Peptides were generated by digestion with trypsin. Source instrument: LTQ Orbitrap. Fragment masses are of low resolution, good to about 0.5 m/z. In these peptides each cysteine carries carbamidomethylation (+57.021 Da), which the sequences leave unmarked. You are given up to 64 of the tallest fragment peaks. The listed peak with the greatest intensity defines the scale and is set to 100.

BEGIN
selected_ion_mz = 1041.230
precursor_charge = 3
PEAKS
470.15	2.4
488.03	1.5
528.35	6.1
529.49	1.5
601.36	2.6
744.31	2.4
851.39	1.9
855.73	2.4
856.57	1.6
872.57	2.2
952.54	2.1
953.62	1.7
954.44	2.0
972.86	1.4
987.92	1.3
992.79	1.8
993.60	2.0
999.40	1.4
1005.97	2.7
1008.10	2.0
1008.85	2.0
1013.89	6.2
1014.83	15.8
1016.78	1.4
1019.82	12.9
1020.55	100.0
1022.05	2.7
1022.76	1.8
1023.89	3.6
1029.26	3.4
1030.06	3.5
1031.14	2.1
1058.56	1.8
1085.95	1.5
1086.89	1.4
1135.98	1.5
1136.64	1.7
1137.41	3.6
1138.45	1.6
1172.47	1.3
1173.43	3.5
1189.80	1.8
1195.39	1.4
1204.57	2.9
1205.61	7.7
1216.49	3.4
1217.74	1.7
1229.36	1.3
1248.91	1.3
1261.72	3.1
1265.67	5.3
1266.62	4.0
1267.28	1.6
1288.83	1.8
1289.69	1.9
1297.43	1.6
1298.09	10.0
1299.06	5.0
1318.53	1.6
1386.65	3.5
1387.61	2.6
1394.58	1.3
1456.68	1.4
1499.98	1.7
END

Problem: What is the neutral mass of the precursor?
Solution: The m/z less the proton mass (1.00728), all multiplied by 3, is 3120.668 Da.

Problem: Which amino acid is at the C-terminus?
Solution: K = lysine.

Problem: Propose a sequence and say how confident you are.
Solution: [+42.0106]-TASSVLLHTGQKM[+15.9949]PLIGLGTWKSEPGQVK [0.99]

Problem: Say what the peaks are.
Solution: 528.35 y5, 744.31 y7, 872.57 y8, 1216.49 y11, 1386.65 y13, 855.73 y16++, 1204.57 y22++, 601.36 b6, 952.54 b9, 1137.41 b11, 1265.67 b12, 1298.09 b24++, 470.15 b5-H2O, 529.49 y5 isotope, 1138.45 b11 isotope, 1266.62 b12 isotope, 1387.61 y13 isotope

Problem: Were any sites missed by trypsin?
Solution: Yes, 2; the enzyme did not cut after K12 and K22.

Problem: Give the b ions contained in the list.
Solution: b6, b9, b11, b12 and b24.

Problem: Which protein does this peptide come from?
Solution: Aldo-keto reductase family 1 member A1 (Akr1a1, Q9JII6), residues 2 to 30; the same sequence is also encoded elsewhere (other genes: 1).

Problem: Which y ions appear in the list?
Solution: y5, y7, y8, y11, y13, y16 and y22.